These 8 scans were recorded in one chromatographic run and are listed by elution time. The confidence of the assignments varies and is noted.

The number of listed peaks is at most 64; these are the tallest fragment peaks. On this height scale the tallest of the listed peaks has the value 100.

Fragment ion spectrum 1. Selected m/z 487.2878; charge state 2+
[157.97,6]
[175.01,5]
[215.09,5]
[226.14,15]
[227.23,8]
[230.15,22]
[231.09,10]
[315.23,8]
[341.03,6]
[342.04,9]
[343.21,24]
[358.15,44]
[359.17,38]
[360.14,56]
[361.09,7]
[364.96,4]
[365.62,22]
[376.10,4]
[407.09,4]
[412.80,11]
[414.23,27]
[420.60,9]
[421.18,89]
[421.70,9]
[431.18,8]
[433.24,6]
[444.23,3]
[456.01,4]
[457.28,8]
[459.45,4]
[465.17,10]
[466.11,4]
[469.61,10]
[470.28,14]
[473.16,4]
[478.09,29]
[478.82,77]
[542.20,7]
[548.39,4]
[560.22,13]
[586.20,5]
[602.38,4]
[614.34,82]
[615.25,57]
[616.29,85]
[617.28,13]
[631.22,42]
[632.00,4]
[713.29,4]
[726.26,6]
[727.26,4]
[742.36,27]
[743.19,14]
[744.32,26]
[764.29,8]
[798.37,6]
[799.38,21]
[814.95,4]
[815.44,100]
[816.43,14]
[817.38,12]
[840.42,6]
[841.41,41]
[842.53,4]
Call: (+229.16)-LAAEQGR
Confidence: 0.45
Other possibilities: anything else (0.55)
Neutral mass: 972.561 Da
Assigned peaks: 157.97 y1-NH3+; 175.01 y1+; 215.09 y2-NH3+; 315.23 a1+; 342.04 y3-H2O+; 343.21 b1+; 360.14 y3+; 361.09 y3+ isotope; 414.23 b2+; 457.28 a3+; 478.09 precursor-H2O++; 542.20 y5-H2O+; 560.22 y5+; 614.34 b4+; 631.22 y6+; 742.36 b5+; 743.19 b5+ isotope; 799.38 b6+

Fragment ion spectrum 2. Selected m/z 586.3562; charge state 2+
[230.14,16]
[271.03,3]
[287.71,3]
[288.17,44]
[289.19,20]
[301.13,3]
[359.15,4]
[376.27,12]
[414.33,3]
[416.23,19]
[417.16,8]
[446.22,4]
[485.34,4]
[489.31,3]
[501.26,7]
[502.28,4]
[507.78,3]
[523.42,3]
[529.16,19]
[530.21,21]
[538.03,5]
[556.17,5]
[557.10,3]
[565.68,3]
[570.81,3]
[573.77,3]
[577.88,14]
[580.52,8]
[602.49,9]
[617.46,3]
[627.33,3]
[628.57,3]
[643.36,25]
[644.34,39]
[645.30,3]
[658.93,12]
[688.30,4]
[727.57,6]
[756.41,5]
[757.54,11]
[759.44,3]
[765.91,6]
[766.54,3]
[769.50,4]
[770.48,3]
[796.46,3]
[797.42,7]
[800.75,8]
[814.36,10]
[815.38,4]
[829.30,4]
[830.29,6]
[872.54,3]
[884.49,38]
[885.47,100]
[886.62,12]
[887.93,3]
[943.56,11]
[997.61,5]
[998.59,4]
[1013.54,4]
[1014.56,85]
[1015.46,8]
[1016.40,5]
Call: (+229.16)-LDAINQLR
Confidence: 0.70
Other possibilities: anything else (0.30)
Neutral mass: 1170.698 Da
Assigned peaks: 288.17 y2+; 416.23 y3+; 501.26 a3+; 529.16 b3+; 530.21 y4+; 643.36 y5+; 756.41 b5+; 884.49 b6+; 997.61 b7+

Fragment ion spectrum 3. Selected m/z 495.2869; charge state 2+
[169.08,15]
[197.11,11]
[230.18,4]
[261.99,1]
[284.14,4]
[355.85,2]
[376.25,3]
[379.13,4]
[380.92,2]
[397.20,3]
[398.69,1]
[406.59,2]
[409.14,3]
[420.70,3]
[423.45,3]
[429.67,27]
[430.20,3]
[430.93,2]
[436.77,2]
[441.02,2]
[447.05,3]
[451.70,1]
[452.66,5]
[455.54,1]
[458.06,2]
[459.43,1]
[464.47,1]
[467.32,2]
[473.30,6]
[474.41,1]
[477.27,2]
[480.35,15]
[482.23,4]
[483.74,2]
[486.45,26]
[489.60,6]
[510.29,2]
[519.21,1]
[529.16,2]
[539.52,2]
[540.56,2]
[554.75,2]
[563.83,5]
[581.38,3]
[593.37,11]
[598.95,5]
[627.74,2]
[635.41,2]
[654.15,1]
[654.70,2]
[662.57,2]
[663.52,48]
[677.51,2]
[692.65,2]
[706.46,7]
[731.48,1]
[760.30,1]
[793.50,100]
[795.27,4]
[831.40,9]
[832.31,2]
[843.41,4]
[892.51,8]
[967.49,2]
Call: unidentified
Neutral mass: 988.559 Da

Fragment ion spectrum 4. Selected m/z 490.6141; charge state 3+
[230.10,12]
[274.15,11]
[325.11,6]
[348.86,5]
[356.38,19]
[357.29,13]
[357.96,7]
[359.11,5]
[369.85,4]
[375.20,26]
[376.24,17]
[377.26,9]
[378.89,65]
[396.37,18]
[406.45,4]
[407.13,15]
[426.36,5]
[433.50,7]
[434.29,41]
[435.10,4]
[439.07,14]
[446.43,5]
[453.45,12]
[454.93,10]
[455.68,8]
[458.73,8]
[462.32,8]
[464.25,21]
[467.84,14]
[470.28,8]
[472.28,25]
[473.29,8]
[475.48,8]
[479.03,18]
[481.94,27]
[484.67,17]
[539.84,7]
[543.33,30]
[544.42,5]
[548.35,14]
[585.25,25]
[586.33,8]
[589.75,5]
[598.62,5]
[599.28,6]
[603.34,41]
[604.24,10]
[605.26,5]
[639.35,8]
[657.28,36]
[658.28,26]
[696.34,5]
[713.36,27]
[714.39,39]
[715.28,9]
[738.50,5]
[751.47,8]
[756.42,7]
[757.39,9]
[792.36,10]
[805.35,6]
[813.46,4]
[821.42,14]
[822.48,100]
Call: (+229.16)-EANLGENHK(+229.16)
Confidence: 0.30
Other possibilities: anything else (0.70)
Neutral mass: 1468.820 Da
Assigned peaks: 378.89 y4++; 407.13 y5++; 464.25 y6++; 484.67 precursor-H2O+++; 639.35 b4-H2O+; 657.28 b4+; 696.34 b5-H2O+; 714.39 b5+; 715.28 b5+ isotope; 756.42 y4+; 813.46 y5+

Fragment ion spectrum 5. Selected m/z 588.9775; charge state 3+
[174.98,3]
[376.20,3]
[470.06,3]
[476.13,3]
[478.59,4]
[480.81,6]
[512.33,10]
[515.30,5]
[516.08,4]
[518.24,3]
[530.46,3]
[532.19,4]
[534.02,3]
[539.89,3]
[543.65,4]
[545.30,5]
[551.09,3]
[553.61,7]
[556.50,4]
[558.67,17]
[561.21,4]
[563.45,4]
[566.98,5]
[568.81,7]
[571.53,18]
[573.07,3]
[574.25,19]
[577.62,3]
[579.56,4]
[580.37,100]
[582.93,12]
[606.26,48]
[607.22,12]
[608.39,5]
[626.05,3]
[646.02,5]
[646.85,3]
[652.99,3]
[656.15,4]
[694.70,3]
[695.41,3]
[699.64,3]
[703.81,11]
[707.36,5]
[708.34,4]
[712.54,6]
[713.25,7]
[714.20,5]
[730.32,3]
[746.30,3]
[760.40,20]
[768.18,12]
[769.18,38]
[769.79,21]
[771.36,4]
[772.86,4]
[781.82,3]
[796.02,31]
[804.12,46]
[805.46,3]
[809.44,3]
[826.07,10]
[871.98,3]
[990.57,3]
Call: no reliable match
Neutral mass: 1763.911 Da

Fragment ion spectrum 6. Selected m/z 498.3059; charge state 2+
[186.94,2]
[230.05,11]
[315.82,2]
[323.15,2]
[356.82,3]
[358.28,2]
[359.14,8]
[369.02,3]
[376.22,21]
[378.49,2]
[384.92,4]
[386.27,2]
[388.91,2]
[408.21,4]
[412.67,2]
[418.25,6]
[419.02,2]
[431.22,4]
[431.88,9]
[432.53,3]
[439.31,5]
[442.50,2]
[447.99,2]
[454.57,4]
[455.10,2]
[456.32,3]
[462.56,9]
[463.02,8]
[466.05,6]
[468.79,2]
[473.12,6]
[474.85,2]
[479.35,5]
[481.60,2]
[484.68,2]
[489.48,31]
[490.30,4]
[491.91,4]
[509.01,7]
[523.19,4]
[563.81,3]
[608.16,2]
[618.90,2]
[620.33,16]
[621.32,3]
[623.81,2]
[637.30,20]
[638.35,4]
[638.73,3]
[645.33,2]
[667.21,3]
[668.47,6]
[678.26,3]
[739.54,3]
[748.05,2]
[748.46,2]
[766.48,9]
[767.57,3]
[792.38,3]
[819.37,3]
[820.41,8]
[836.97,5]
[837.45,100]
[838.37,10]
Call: not identified
Neutral mass: 994.597 Da

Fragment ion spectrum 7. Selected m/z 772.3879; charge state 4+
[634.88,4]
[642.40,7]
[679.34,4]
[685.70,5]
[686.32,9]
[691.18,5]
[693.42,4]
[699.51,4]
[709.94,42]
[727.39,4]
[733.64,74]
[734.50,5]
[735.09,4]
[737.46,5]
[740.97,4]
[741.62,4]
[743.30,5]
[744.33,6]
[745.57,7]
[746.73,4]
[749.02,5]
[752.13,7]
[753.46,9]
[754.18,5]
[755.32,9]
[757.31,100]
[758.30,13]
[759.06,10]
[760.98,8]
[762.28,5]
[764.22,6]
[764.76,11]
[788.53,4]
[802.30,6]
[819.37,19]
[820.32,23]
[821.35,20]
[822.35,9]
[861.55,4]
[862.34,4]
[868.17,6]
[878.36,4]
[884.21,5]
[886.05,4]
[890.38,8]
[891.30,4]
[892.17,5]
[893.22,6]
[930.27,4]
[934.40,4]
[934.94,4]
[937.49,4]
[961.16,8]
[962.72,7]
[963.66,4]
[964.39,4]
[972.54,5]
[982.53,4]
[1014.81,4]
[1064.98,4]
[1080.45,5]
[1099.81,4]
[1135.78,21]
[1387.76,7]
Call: no confident match
Neutral mass: 3085.522 Da

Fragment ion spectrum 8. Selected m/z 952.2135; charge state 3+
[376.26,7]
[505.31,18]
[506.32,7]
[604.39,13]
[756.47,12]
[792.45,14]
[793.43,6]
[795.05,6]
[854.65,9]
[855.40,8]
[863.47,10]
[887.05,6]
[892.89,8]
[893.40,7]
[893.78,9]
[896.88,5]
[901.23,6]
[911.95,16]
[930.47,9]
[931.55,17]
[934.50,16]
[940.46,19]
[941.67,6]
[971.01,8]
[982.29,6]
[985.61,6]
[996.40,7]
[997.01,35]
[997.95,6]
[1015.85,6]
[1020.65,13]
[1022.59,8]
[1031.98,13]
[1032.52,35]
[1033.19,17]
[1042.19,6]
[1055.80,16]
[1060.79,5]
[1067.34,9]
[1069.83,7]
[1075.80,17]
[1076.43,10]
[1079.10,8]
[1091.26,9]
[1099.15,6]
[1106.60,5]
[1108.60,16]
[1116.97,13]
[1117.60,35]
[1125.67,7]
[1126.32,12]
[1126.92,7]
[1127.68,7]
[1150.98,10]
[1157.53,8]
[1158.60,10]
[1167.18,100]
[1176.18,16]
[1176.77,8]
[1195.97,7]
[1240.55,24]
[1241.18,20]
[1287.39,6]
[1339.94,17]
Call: (+229.16)-HIYAQVIAPNGSEVLVAASTVEK(+229.16)
Confidence: 0.98
Other possibilities: -
Mods: a TMT 6/10/11-plex tag on the N-terminus and a TMT 6/10/11-plex tag on K23
Bonds covered: 12 of 22
Neutral mass: 2853.619 Da
Assigned peaks: 376.26 y1+; 505.31 y2+; 506.32 y2+ isotope; 604.39 y3+; 792.45 y5+; 793.43 y5+ isotope; 855.40 b14++; 863.47 y6+; 901.23 y16++; 911.95 b15++; 934.50 y7+; 997.01 b17++; 1032.52 b18++; 1075.80 b19++; 1106.60 y20++; 1108.60 b8-NH3+; 1117.60 b20-H2O++ or b20-NH3++; 1125.67 b8+; 1126.32 b20++; 1240.55 b22++

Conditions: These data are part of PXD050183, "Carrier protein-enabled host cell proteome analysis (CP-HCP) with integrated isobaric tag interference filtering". The sample is from Escherichia coli. DH5-alpha E. coli grown in LB, lysed, trypsin-digested, TMT-labelled and multiplexed with varying carrier proteome and BSA; analysed on Orbitrap Fusion by data-dependent MS2 or SPS-MS3 with real-time search. Experimental condition: strain: DH5-alpha; material: cell lysate digest; medium: LB broth. Enzyme used for proteolysis: trypsin. Tandem mass spectra were obtained on Orbitrap Fusion by means of CID fragmentation. MS2 resolution: low (0.5 m/z tolerance).